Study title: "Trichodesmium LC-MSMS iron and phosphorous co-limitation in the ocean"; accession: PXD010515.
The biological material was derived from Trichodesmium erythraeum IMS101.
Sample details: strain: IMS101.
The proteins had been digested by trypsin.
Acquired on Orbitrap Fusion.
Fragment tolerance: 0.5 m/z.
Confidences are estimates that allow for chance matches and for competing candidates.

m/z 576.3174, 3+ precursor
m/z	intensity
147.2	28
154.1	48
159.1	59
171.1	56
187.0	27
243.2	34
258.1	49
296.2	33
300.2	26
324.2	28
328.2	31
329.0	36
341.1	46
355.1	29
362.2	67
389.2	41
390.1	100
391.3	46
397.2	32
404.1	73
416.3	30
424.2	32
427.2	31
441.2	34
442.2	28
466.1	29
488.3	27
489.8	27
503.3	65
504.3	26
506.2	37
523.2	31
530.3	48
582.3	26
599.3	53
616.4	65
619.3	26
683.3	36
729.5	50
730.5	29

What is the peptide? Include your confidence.
GANPETLEWLLSVAVK
Match confidence: almost certain

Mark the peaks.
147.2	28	y1
154.1	48	n/a
159.1	59	Imm-W
171.1	56	n/a
187.0	27	n/a
243.2	34	b3
258.1	49	n/a
296.2	33	n/a
300.2	26	y3-NH3
324.2	28	n/a
328.2	31	n/a
329.0	36	n/a
341.1	46	n/a
355.1	29	n/a
362.2	67	n/a
389.2	41	n/a
390.1	100	n/a
391.3	46	n/a
397.2	32	n/a
404.1	73	n/a
416.3	30	y4
424.2	32	n/a
427.2	31	n/a
441.2	34	n/a
442.2	28	n/a
466.1	29	n/a
488.3	27	n/a
489.8	27	n/a
503.3	65	y5
504.3	26	y5+i
506.2	37	n/a
523.2	31	y9^2
530.3	48	n/a
582.3	26	n/a
599.3	53	n/a
616.4	65	y6
619.3	26	n/a
683.3	36	b7
729.5	50	y7
730.5	29	y7+i

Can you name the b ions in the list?
b3 and b7.

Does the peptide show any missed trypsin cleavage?
None were missed.